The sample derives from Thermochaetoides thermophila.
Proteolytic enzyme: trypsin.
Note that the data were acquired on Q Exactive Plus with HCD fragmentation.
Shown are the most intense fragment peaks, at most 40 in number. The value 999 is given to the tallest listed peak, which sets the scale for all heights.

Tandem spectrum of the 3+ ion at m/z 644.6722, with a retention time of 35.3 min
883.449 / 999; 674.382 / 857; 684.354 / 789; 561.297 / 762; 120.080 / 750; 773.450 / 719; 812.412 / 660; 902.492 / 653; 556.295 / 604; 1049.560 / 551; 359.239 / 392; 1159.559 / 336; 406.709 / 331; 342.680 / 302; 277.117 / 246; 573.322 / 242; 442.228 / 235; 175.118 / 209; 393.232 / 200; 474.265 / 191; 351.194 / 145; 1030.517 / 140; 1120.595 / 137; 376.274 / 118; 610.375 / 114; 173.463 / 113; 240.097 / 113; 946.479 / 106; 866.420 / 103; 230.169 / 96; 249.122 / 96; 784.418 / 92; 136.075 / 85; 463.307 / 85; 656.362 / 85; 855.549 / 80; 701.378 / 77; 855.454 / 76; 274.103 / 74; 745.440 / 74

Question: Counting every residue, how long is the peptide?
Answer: Length: 14 residues.

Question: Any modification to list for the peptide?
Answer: Yes, list a TMT 6/10/11-plex tag on the N-terminus and deamidation on N11.

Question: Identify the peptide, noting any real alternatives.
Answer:
* (+229.16)-YYQQAFEVLSN(+0.98)ALR, probability 99%

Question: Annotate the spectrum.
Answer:
120.08  Imm-F
136.08  Imm-Y
175.12  y1
230.17  intact tag
249.12  internal FE-28
274.10  internal SN(+0.98)A
277.12  internal FE
359.24  y3
393.23  b1
474.27  y4
556.30  b2
561.30  y5
656.36  a3
674.38  y6
684.35  b3
773.45  y7
784.42  a4
812.41  b4
855.45  a5
866.42  b5-17
883.45  b5
902.49  y8
1030.52  b6
1049.56  y9
1120.60  y10
1159.56  b7

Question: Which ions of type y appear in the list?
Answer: y1, y3, y4, y5, y6, y7, y8, y9 and y10.

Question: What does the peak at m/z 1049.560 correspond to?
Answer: At m/z 1049.560: y9, corresponding to the last 9 residues (FEVLSNALR), charge 1+.

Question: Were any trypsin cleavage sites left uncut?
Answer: Zero missed sites.